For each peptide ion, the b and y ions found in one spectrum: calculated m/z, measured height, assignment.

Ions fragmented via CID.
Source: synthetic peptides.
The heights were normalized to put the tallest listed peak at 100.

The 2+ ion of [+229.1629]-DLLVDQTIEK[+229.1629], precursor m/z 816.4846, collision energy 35
345.197/29% "b1", 376.276/24% "y1", 458.281/29% "b2", 505.318/21% "y2", 571.365/53% "b3", 618.402/15% "y3", 670.434/35% "b4", 719.450/18% "y4", 785.461/100% "b5", 847.509/57% "y5"
913.519/13% "b6", 962.536/49% "y6", 1014.567/11% "b7", 1061.604/35% "y7", 1127.651/7% "b8", 1174.688/18% "y8", 1256.694/16% "b9", 1287.772/16% "y9"

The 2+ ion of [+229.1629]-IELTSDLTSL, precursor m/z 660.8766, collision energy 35
219.134/28% "y2", 320.182/22% "y3", 548.293/6% "y5", 585.381/22% "b3", 635.325/11% "y6", 686.429/22% "b4", 736.372/6% "y7", 773.461/11% "b5", 888.488/33% "b6", 1001.572/89% "b7"
1102.619/100% "b8"

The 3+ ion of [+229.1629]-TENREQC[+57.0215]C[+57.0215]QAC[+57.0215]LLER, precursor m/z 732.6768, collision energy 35
331.218/6% "b1", 365.706/6% "b4 2+", 417.246/6% "y3", 430.227/12% "b5 2+", 460.260/18% "b2", 530.330/6% "y4", 574.303/18% "b3", 654.287/35% "b8 2+", 669.292/12% "y10 2+", 690.360/59% "y5"
718.316/41% "b9 2+", 753.835/24% "b10 2+", 761.397/29% "y6", 811.863/12% "y12 2+", 833.850/47% "b11 2+", 859.447/6% "b5", 868.885/53% "y13 2+", 889.456/18% "y7", 890.392/47% "b12 2+", 933.406/18% "y14 2+"
946.934/35% "b13 2+", 1011.456/100% "b14 2+", 1049.487/6% "y8", 1307.567/12% "b8"

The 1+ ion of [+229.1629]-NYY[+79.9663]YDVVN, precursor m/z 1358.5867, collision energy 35
507.276/4% "b2", 750.306/8% "b3", 913.369/12% "b4", 1028.396/76% "b5", 1127.465/59% "b6", 1226.533/100% "b7"

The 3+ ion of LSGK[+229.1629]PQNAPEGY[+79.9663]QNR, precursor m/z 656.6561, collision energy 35
289.162/1% "y2", 308.205/1% "b4 2+", 356.731/1% "b5 2+", 417.220/3% "y3", 420.761/6% "b6 2+", 423.661/2% "y6 2+", 472.187/47% "y7 2+", 477.782/6% "b7 2+", 507.706/9% "y8 2+", 513.301/49% "b8 2+"
561.827/3% "b9 2+", 564.727/4% "y9 2+", 615.403/55% "b4", 626.348/11% "b10 2+", 628.756/8% "y10 2+", 660.250/3% "y4", 677.283/59% "y11 2+", 712.456/1% "b5", 717.272/17% "y5", 776.374/2% "b12 2+"
840.514/6% "b6", 846.314/2% "y6", 855.912/1% "y12 2+", 884.422/5% "y13 2+", 897.425/2% "b14 2+", 927.938/2% "y14 2+", 943.367/100% "y7", 954.557/6% "b7", 1014.404/10% "y8", 1025.594/21% "b8"
1128.447/6% "y9", 1353.558/2% "y11"

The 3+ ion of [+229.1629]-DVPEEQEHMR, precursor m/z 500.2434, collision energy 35
175.119/7% "y1", 286.634/3% "y4 2+", 306.159/22% "y2", 345.197/13% "b1", 350.663/6% "y5 2+", 415.185/16% "y6 2+", 443.218/43% "y3", 444.266/100% "b2", 528.232/13% "y8 2+", 541.318/2% "b3"
572.261/44% "y4", 577.767/8% "y9 2+", 597.285/25% "b8 2+", 662.806/9% "b9 2+", 670.361/72% "b4", 700.320/30% "y5", 799.404/24% "b5", 829.362/13% "y6", 927.462/5% "b6", 958.405/3% "y7"
1056.505/7% "b7"

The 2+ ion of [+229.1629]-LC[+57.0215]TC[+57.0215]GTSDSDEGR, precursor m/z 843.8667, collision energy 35
343.254/18% "b1", 361.183/58% "y3", 476.210/2% "y4", 503.285/11% "b2", 563.242/79% "y5", 604.333/9% "b3", 678.269/3% "y6", 764.363/13% "b4", 765.301/10% "y7", 821.385/27% "b5"
866.349/2% "y8", 922.432/15% "b6", 923.370/15% "y9", 1009.464/7% "b7", 1083.401/9% "y10", 1124.491/100% "b8", 1184.448/10% "y11", 1211.523/5% "b9", 1326.550/64% "b10", 1344.479/19% "y12"
1455.593/15% "b11", 1512.614/5% "b12"

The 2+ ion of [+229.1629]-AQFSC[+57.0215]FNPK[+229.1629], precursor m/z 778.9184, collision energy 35
301.207/13% "b1", 376.276/18% "y1", 429.266/29% "b2", 447.739/1% "y5 2+", 473.328/97% "y2", 576.334/23% "b3", 587.371/15% "y3", 663.366/18% "b4", 734.440/20% "y4", 823.397/20% "b5"
894.471/17% "y5", 970.465/26% "b6", 981.503/41% "y6", 1084.508/100% "b7", 1128.571/31% "y7", 1181.561/5% "b8", 1256.630/20% "y8"

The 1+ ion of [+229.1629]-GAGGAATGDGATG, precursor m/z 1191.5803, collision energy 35
358.229/2% "b2", 415.250/3% "b3", 472.272/3% "b4", 543.309/12% "b5", 614.346/14% "b6", 715.394/13% "b7", 772.415/5% "b8", 887.442/100% "b9", 944.464/8% "b10", 1015.501/22% "b11"
1116.548/12% "b12"

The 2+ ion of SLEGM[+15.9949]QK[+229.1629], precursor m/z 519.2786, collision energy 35
201.123/19% "b2", 330.166/17% "b3", 354.699/12% "y4 2+", 376.276/61% "y1", 387.187/7% "b4", 419.221/100% "y5 2+", 475.763/5% "y6 2+", 504.334/59% "y2", 534.223/8% "b5", 651.370/13% "y3"
662.281/15% "b6", 708.391/58% "y4", 837.434/13% "y5"